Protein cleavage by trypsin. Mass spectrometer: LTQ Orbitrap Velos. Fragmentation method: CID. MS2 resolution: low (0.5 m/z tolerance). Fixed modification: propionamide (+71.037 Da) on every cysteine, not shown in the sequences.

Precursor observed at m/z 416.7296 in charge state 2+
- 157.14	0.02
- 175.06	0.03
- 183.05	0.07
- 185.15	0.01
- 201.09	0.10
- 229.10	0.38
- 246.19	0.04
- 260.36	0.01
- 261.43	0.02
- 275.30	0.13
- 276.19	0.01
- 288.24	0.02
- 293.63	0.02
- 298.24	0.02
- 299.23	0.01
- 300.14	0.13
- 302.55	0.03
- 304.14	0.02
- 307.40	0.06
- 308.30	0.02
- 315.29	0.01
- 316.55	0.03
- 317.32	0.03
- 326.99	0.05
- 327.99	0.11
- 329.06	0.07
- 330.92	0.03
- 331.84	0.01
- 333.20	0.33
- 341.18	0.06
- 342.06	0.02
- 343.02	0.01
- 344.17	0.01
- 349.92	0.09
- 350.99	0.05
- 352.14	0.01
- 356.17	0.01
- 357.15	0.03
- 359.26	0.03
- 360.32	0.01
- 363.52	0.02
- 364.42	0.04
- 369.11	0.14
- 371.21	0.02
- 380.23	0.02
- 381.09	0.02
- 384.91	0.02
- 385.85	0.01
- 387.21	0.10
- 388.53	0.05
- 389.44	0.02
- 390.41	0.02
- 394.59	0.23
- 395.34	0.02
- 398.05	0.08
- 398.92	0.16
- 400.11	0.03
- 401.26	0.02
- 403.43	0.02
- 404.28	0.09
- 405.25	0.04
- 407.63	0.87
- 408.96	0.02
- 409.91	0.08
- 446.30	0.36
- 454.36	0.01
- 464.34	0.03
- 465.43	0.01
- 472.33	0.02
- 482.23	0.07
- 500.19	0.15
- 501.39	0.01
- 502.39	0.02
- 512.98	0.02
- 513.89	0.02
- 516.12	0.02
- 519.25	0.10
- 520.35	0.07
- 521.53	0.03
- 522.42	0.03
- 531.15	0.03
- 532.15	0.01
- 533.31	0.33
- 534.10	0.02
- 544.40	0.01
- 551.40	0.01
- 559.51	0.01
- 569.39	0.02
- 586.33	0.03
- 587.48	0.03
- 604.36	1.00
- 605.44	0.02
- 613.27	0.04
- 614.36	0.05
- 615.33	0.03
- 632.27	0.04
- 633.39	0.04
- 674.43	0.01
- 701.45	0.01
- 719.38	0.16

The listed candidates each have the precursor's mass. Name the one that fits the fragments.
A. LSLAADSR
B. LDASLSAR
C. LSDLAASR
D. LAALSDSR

B, i.e. LDASLSAR.

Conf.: 99%
Peak labels: 604.36: y6; 407.63: precursor-H2O++; 229.10: b2; 446.30: y4; 533.31: y5; 333.20: y3; 719.38: y7; 500.19: b5; 369.11: b4-H2O; 300.14: b3; 201.09: a2; 387.21: b4; 482.23: b5-H2O; 246.19: y2; 175.06: y1; 586.33: y6-H2O; 605.44: y6 13C; 501.39: b5 13C